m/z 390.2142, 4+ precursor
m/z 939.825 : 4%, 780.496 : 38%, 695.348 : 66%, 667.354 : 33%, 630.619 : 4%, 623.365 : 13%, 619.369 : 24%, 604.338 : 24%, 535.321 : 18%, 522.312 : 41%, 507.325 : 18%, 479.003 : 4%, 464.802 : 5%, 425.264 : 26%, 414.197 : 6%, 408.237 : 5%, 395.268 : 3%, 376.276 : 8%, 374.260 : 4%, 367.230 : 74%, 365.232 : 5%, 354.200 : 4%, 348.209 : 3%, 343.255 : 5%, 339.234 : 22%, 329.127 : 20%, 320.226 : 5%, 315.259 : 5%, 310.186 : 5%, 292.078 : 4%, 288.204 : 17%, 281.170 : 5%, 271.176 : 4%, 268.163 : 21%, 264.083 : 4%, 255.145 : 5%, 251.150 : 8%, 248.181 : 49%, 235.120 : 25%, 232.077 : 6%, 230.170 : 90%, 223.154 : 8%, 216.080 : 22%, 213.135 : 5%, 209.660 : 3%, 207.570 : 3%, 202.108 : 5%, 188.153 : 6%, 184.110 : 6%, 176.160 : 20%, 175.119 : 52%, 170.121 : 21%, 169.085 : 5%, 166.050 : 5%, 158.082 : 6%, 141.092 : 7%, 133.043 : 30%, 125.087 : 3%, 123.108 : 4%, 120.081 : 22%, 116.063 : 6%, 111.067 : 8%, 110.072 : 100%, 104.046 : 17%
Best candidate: (tmt)-HPAC(cam)MLPPHLR
Match confidence: high, 99%
Formula: C66[13C]4H113N20[15N]O15S2
Theoretical neutral mass: 1556.8271 Da
Error: +0.4 ppm
Intensity explained: 66%
Order not fixed by the main ion series: P2-A3, M5-L6
Peak identities: 110.072: imm. H, 230.170: cleaved tag, 367.230: b(1), 695.348: b(4), 175.119: y(1), 522.312: y(4), 667.354: a(4), 133.043: imm. C(cam), 425.264: y(3), 235.120: int PH, 619.369: y(5), 339.234: a(1), 268.163: b(3)++, 329.127: int PAC(cam), 507.325: a(3), 535.321: b(3), 288.204: y(2), 223.154: int HL-CO, 251.150: int HL, 232.077: int AC(cam), 408.237: y(3)-NH3, 213.135: y(3)++, 310.186: y(5)++, 292.078: int C(cam)M, 271.176: y(2)-NH3, 264.083: int C(cam)M-CO

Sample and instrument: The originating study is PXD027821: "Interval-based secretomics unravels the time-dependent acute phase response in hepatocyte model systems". Material from Homo sapiens was analysed. The protease used was trypsin. Which instrument? Q Exactive.